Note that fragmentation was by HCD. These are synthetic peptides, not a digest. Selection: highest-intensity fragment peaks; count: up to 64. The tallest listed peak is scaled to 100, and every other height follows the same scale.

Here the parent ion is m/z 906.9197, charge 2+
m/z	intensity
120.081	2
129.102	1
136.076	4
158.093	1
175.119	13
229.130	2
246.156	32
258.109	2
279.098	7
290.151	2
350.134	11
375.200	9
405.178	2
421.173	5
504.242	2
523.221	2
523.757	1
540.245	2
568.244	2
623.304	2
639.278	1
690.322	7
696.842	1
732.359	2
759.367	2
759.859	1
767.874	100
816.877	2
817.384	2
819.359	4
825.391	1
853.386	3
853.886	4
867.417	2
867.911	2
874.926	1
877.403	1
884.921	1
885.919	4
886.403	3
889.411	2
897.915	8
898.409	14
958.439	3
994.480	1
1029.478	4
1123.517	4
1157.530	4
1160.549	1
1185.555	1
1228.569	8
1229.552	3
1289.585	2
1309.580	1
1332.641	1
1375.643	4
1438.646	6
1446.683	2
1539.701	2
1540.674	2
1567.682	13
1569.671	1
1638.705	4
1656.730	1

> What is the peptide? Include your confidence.
YDAAFAQAREWEEAR 99%

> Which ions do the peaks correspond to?
120.081  F immonium
136.076  Y immonium
158.093  y1-NH3
175.119  y1
229.130  y2-NH3
246.156  y2
258.109  internal DAA
279.098  b2
290.151  internal AAF
350.134  b3
375.200  y3
405.178  internal DAAF
421.173  b4
504.242  y4
523.757  y8 2+
540.245  a5
568.244  b5
623.304  y10 2+
639.278  b6
690.322  y5
696.842  y11 2+
732.359  y12 2+
759.367  y13-NH3 2+
767.874  y13 2+
816.877  y14-NH3 2+
817.384  y14-NH3 2+ isotope
819.359  y6
825.391  y14 2+
897.915  prec-H2O 2+
898.409  prec-NH3 2+
958.439  y7-NH3
994.480  b9
1029.478  y8-NH3
1123.517  b10
1157.530  y9-NH3
1228.569  y10-NH3
1309.580  b11
1375.643  y11-NH3
1438.646  b12
1446.683  y12-NH3
1567.682  b13
1638.705  b14

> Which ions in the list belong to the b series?
b2, b3, b4, b5, b6, b9, b10, b11, b12, b13 and b14.

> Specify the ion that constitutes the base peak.
m/z 767.874: y13 2+, the last 13 residues (AAFAQAREWEEAR), charge 2+.